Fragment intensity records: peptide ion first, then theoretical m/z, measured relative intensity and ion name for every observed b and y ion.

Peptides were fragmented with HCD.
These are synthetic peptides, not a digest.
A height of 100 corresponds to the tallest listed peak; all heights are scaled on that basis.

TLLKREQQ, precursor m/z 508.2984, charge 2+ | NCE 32
147.076 13 y1
215.139 43 b2
344.690 5 y5++
401.233 42 y6++
435.264 4 b7++
457.775 15 y7++
560.279 18 y4
688.374 47 y5
801.458 100 y6
869.520 9 b7
914.542 4 y7

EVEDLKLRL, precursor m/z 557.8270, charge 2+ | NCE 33
132.102 2 y1
229.118 21 b2
265.195 4 y4++
288.203 18 y2
321.737 17 y5++
358.161 3 b3
379.250 12 y6++
401.287 34 y3
443.771 23 y7++
473.188 5 b4
492.280 31 b8++
493.306 14 y8++
529.382 58 y4
642.466 49 y5
757.493 53 y6
886.536 100 y7
985.604 5 y8

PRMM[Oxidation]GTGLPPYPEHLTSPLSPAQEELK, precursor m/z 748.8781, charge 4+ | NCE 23
147.113 2 y1
260.197 3 y2
374.167 6 b7++
385.202 2 b3
407.719 29 y7++
430.710 15 b8++
451.235 13 y8++
479.236 15 b9++
518.282 2 y4
527.762 3 b10++
532.237 1 b4
556.303 13 y10++
599.819 4 y11++
609.294 3 b11++
646.341 5 y5
650.343 2 y12++
660.322 13 b18+++
679.349 2 y18+++
690.306 2 b6
711.700 87 y19+++
717.378 8 y6
722.342 2 b13++
727.027 2 b20+++
747.328 27 b7
759.378 1 b21+++
768.402 3 y21+++
775.415 2 y14++
814.430 40 y7
860.412 100 b8
888.462 12 y16++
901.463 24 y8
941.453 4 b17++
957.464 1 b9
969.994 3 y17++
1014.547 3 y9
1018.520 34 y18++
1046.521 8 b19++
1067.047 61 y19++
1090.037 6 b20++
1111.599 10 y10
1198.631 3 y11
1299.679 3 y12

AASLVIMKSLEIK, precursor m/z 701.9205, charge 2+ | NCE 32
143.081 17 b2
147.113 43 y1
230.114 52 b3
260.197 43 y2
343.198 42 b4
389.239 8 y3
442.266 33 b5
481.291 9 y8++
502.324 7 y4
530.825 18 y9++
555.350 13 b6
572.326 2 b11++
587.367 10 y10++
589.356 25 y5
630.883 31 y11++
666.402 10 y12++
686.391 4 b7
717.451 30 y6
814.486 2 b8
848.491 61 y7
901.518 6 b9
961.575 100 y8
1014.602 2 b10
1060.643 45 y9
1143.644 14 b11
1173.728 7 y10
1256.728 3 b12
1260.760 9 y11

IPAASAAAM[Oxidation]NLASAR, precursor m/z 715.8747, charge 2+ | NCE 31
175.119 16 y1
211.144 38 b2
246.156 6 y2
282.181 31 b3
333.188 17 y3
353.218 21 b4
404.225 19 y4
425.216 2 y8++
440.250 11 b5
496.253 2 y10++
511.287 9 b6
517.309 8 y5
539.769 2 y11++
575.288 3 y12++
582.325 10 b7
610.806 2 y13++
631.352 17 y6
653.362 4 b8
659.333 100 y14++
778.388 22 y7
800.397 2 b9
849.425 51 y8
914.440 3 b10
920.462 60 y9
991.499 39 y10
1027.524 2 b11
1078.531 65 y11
1149.568 41 y12
1185.593 2 b13
1220.605 41 y13
1317.658 10 y14

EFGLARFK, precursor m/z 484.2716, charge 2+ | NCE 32
147.113 13 y1
261.163 7 y4++
277.118 5 b2
294.181 5 y2
317.705 7 y5++
334.140 4 b3
346.216 15 y6++
419.750 13 y7++
450.282 12 y3
521.319 59 y4
634.404 16 y5
691.425 100 y6
821.430 4 b7
838.493 7 y7

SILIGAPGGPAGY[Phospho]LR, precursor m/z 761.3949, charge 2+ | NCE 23
175.119 1 y1
201.123 7 b2
314.207 29 b3
427.292 8 b4
484.223 17 y9++
484.313 5 b5
519.742 3 y10++
548.253 2 y11++
555.350 18 b6
588.254 2 y4
604.795 16 y12++
661.337 15 y13++
756.344 5 y6
766.446 1 b9
813.365 3 y7
870.387 4 y8
967.440 100 y9
1038.477 6 y10
1095.498 43 y11
1208.582 7 y12

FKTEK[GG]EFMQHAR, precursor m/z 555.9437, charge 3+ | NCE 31
175.119 17 y1
192.111 8 y3++
246.156 21 y2
256.140 3 y4++
276.171 33 b2
321.661 9 y5++
374.703 3 b5++
377.218 5 b3
383.215 38 y3
395.195 11 y6++
439.224 7 b6++
459.716 3 y7++
506.261 3 b4
511.274 53 y4
512.759 4 b7++
578.279 3 b8++
580.785 34 y8++
642.314 42 y5
645.306 12 y9++
695.830 100 y10++
710.838 2 b10++
748.399 3 b5
759.878 19 y11++
789.382 31 y6
877.441 13 b6
918.425 22 y7
1024.510 6 b7
1155.550 3 b8
1160.563 4 y8

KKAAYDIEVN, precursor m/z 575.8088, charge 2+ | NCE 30
133.061 81 y1
232.129 47 y2
257.197 5 b2
328.234 5 b3
339.184 3 b6++
361.172 5 y3
395.727 7 b7++
399.271 9 b4
460.248 43 b8++
474.256 2 y4
509.782 27 b9++
562.335 13 b5
677.362 23 b6
790.446 28 b7
919.488 100 b8
1018.557 39 b9